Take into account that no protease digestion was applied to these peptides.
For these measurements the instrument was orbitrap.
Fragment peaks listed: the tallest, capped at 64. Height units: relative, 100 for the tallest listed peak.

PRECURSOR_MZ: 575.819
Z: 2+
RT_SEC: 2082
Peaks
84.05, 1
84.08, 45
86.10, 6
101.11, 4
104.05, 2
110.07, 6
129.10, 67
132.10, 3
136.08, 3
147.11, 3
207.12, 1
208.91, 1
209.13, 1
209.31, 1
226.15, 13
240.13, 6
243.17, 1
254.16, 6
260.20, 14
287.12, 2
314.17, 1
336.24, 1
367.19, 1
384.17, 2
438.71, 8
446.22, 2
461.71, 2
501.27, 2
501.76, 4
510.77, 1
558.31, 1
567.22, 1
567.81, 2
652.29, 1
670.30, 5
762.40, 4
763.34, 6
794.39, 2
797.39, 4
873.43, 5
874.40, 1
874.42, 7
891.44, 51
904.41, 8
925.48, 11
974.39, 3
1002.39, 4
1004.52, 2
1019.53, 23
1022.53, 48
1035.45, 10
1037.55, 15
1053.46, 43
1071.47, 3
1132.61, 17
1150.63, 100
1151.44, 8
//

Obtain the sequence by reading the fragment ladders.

Precursor record: m/z 575.819 | charge 2+ | neutral mass 1149.623 Da.

y series, reading in from the C-terminus, initial value water plus a proton (19.018):
y1 132.10: +113.08 = L/I
y2 260.20: +128.10 = K
y ion 797.39: +537.19 = an unresolved gap
y ion 925.48: +128.09 = K
y ion 1022.53: +97.05 = P
From the end of the y ladder to the whole peptide (MH+): 128.10 = K

b series, N-terminal end first, starting from the mass of a proton (1.007):
b2 226.15: +225.14 = a gap (could be K + P, in either order)
b ion 762.40: +536.25 = an unresolved gap
b ion 891.44: +129.04 = E
b ion 1019.53: +128.09 = K
From the final b ion to the full peptide (MH+, water subtracted): 113.09 = L/I

Joining the ladders at b 762.40 and y 797.39: 408.15 = an unresolved gap

What the steps support is KPK[408.15 Da]EKL; they leave the rest open. I and L are not distinguished.

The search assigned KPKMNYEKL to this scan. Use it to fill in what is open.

MNY weighs 408.147, for the gap of 408.15.
Peptide mass: 1149.622 Da (calculated).

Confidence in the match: secure
Annotated peaks:
132.10 → y1
260.20 → y2
797.39 → y6
925.48 → y7
1022.53 → y8
226.15 → b2
762.40 → b6
891.44 → b7
446.22 → b7²⁺
1019.53 → b8
243.17 → y2-NH3
1004.52 → y8-H2O
209.13 → b2-NH3
336.24 → b3-H2O
873.43 → b7-H2O
874.42 → b7-NH3
501.27 → b8-H2O²⁺
501.76 → b8-NH3²⁺
101.11 → a1
1150.63 → precursor
763.34 → int. PKMNYE
84.05 → imm E-H2O
84.08 → imm K-NH3
86.10 → imm L/I
104.05 → imm M
136.08 → imm Y